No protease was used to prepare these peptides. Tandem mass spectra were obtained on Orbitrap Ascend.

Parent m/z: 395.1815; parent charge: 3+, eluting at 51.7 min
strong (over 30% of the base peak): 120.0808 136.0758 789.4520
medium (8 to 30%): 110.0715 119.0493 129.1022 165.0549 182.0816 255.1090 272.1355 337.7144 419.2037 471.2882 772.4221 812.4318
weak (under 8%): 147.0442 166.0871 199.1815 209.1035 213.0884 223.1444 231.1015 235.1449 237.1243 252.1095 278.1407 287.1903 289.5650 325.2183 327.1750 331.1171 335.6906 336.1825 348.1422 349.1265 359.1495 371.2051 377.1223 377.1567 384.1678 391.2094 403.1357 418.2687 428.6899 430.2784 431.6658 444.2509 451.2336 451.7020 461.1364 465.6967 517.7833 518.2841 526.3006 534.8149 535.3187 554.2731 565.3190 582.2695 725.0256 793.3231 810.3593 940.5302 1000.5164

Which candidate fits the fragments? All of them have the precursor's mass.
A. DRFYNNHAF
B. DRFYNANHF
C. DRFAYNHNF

DRFYNNHAF, candidate A. A count of matched b and y ions gives 6 for A, 4 for B and 3 for C.

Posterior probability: 99%
Matched peaks:
mz,ion
110.0715,Imm-H
120.0808,Imm-F
136.0758,Imm-Y
166.0871,y(1)
209.1035,int(HA)
237.1243,y(2)
252.1095,int(NH)
255.1090,b(2)-NH3
272.1355,b(2)
391.2094,a(3)
419.2037,b(3)
465.6967,b(7)-NH3^2
554.2731,a(4)
582.2695,b(4)
793.3231,b(6)-NH3
810.3593,b(6)